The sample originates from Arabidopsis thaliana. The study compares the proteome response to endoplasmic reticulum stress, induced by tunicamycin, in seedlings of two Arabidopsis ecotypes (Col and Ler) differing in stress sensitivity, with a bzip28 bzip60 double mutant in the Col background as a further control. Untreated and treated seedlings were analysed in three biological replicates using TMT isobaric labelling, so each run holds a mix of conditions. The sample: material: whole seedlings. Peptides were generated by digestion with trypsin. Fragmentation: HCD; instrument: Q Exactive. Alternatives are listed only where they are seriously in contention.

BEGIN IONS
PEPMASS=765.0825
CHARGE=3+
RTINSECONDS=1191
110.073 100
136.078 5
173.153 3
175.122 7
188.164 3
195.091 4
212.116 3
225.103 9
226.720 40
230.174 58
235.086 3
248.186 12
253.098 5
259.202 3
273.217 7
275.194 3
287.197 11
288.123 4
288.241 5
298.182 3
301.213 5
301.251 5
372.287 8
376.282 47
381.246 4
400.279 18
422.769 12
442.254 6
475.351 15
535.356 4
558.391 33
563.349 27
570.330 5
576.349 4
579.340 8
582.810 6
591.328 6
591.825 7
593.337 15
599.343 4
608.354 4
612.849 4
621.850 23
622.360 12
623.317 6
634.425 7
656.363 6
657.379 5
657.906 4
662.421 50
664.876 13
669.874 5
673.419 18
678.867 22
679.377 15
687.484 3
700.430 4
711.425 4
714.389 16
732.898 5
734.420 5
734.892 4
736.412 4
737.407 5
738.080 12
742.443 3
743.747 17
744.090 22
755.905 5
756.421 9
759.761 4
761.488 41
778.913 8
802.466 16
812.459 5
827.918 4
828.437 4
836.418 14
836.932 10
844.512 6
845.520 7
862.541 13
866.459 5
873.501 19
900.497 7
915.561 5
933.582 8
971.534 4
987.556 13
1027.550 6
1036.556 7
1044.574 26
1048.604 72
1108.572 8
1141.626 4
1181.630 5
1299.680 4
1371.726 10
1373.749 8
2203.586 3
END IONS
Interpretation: (tmt)-GIYVVTADHGNAEDM(ox)VK(tmt) (prob. 99%)
Chemical formula: C94[13C]8H163N23[15N]2O32S
Bond coverage: 16 of 16
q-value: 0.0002
Stretches of unproven order: none
Matched peaks: y1+ (376.28), y2+ (475.35), y4+ (737.41), y5+ (866.46), y8+ (1108.57), y9++ (623.32), b1+ (287.20), b2+ (400.28), b3+ (563.35), b4+ (662.42), b5+ (761.49), b6+ (862.54), b7+ (933.58), b8+ (1048.60), b9++ (593.34), b10++ (621.85), b11++ (678.87), b12++ (714.39), b13++ (778.91), b14++ (836.42), y3-CH4SO+ (558.39), y4-CH4SO+ (673.42), y5-CH4SO+ (802.47), y6-CH4SO+ (873.50), y7-CH4SO+ (987.56), y8-CH4SO+ (1044.57), y9-CH4SO+ (1181.63), y9-CH4SO++ (591.33), b6-H2O+ (844.51), b7-H2O+ (915.56), b10-H2O++ (612.85), b11-H2O++ (669.87), b14-NH3++ (827.92), a1+ (259.20), a2+ (372.29), a3+ (535.36), a4+ (634.43), p-CH4SO+++ (743.75), internal HG (195.09), internal DH-CO (225.10), internal DH (253.10), internal TAD (288.12), H immonium (110.07), Y immonium (136.08), tag ion (230.17), y9-CH4SO++ M+1 (591.83), b10++ M+1 (622.36), b11++ M+1 (679.38), p-CH4SO+++ M+1 (744.09), b14++ M+1 (836.93)